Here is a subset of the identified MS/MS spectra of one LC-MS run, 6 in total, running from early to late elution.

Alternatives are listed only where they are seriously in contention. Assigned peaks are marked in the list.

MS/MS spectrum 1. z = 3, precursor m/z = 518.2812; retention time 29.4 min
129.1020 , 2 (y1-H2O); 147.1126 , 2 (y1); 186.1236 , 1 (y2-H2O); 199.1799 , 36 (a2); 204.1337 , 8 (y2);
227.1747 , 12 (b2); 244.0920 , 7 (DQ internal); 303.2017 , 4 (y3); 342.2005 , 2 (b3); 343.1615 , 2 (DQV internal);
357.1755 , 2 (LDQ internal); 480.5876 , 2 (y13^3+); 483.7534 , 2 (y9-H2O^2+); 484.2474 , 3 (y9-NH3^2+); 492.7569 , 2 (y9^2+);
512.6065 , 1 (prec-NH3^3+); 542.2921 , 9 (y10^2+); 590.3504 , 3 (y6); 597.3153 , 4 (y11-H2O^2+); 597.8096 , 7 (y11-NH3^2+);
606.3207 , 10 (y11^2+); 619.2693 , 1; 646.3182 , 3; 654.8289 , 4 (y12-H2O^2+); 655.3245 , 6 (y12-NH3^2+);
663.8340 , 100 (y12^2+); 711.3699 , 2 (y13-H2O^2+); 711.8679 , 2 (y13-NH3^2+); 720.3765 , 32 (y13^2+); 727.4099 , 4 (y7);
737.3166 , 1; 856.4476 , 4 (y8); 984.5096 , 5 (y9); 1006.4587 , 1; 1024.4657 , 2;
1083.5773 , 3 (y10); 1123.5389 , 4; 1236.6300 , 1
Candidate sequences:
1) LLDQVQEHSTVVGK 0.99
Neutral mass: 1551.822 Da
Residues whose order the peaks leave open: S9-V11

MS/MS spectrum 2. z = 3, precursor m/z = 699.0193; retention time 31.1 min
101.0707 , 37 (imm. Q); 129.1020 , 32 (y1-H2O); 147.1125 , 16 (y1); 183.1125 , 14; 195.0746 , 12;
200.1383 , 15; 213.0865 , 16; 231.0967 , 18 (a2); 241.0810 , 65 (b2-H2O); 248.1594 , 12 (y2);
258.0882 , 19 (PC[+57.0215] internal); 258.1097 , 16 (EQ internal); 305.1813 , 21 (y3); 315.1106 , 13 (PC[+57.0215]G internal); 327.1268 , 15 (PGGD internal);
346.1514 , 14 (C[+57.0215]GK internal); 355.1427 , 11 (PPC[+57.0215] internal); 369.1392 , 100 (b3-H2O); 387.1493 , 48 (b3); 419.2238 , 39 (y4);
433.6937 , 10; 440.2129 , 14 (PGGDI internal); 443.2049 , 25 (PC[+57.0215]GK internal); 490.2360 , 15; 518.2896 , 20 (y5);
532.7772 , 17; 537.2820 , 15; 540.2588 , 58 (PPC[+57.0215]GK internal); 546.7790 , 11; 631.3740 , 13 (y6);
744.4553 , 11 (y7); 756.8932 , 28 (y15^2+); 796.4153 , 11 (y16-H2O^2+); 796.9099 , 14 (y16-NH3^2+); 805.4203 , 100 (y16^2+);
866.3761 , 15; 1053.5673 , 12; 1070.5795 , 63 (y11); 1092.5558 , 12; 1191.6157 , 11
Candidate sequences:
1) EEQVPPC[+57.0215]GKPGGDILVNGTK 0.99
Neutral mass: 2094.036 Da
Residues whose order the peaks leave open: E1-Q3, P6-K9, P10-D13

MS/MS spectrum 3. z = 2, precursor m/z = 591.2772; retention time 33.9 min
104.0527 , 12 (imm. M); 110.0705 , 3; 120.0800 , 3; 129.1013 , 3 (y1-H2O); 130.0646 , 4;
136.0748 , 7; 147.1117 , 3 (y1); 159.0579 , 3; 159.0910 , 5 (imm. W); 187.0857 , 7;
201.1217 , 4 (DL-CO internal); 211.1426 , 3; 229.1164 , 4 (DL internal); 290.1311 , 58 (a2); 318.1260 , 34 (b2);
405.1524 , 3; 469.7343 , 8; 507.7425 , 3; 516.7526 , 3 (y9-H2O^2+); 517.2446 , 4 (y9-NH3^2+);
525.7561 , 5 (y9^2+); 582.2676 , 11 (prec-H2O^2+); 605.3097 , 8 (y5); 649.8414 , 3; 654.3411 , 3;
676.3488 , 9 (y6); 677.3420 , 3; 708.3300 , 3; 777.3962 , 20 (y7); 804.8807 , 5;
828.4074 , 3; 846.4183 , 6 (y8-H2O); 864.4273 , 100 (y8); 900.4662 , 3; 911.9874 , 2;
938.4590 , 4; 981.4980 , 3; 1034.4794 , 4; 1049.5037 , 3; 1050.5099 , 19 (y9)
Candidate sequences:
1) MWSTATDLEK 0.99
Neutral mass: 1180.540 Da
Residues whose order the peaks leave open: T6-E9

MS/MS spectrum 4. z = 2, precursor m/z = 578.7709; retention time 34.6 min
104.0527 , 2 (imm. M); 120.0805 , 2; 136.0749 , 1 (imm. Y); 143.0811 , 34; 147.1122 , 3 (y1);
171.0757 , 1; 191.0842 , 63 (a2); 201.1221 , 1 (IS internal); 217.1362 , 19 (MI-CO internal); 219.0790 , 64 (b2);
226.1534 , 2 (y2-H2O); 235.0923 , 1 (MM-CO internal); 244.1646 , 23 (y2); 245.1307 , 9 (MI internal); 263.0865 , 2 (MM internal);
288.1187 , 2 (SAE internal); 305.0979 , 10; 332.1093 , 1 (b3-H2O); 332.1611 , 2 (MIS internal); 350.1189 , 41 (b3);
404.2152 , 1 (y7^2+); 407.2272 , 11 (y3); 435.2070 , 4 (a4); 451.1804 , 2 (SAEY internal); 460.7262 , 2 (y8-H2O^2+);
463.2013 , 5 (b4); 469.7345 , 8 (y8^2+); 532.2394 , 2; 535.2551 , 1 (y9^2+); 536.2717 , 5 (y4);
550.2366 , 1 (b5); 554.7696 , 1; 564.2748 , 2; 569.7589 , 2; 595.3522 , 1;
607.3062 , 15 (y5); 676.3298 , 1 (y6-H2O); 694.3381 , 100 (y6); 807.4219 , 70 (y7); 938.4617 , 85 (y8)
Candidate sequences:
1) SMMISAEYPK 0.99
Neutral mass: 1155.527 Da
Residues whose order the peaks leave open: none

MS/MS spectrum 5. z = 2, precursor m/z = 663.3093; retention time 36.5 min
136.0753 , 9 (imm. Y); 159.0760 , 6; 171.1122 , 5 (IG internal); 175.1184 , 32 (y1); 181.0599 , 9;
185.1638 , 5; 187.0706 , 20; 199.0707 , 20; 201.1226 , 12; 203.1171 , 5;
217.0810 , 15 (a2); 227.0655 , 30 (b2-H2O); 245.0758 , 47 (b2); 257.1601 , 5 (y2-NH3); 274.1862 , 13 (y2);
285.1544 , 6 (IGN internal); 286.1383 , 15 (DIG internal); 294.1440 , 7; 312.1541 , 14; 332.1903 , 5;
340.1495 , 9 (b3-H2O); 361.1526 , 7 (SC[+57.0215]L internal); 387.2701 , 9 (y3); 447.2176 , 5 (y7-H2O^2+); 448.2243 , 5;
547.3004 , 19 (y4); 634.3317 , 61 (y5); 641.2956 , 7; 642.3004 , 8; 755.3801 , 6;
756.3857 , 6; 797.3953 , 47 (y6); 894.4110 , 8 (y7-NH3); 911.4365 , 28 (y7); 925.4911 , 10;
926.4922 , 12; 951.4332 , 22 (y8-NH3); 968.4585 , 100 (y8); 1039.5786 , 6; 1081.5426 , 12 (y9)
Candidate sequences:
1) EDIGNYSC[+57.0215]LVR 0.99
Neutral mass: 1324.604 Da
Residues whose order the peaks leave open: E1-D2

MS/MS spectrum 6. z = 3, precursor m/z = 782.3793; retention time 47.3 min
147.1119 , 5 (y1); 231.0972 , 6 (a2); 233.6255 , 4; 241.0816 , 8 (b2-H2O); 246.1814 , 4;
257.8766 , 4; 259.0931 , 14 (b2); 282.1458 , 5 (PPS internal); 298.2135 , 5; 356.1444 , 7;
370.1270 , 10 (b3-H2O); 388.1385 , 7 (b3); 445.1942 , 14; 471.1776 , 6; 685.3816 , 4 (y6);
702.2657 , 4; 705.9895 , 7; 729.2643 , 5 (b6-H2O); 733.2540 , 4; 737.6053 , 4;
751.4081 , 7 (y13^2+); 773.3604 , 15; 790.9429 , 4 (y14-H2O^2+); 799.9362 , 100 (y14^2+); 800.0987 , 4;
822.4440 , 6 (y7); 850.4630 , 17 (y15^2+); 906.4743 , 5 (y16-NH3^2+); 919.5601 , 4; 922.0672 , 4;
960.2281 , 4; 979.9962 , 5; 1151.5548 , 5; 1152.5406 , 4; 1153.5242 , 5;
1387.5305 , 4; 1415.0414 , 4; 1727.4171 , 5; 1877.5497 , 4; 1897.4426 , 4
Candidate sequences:
1) EEEEETPPSPWVIHPNDVLK 0.90
Neutral mass: 2344.116 Da
Residues whose order the peaks leave open: P8-I13, P15-L19

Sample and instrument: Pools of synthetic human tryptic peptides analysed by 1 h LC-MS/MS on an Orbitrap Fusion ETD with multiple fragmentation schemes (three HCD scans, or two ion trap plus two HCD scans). Recorded for this sample: run type: standard. Method used for fragmentation: HCD. The peptides are synthetic standards.